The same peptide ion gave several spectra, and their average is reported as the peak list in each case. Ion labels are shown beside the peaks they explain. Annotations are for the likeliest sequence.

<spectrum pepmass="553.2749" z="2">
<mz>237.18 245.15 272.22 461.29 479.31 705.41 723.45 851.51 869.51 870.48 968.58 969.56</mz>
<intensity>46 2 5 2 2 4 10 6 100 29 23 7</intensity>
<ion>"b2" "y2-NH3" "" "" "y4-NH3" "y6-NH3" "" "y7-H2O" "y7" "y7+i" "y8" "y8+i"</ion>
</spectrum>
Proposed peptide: HVFPEFSSR, probable, 90%
PTMs: none | Molecular formula: C51H72N14O14 | Monoisotopic mass: 1104.5352 Da | Share of listed intensity explained: 93% | Cleavages seen: 2 of 8 | Residues whose order the peaks leave open: F3-R9

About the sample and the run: The sample under study is from Zea mays. Fragmentation by HCD. The fragment scans are low resolution (about ±0.5 m/z).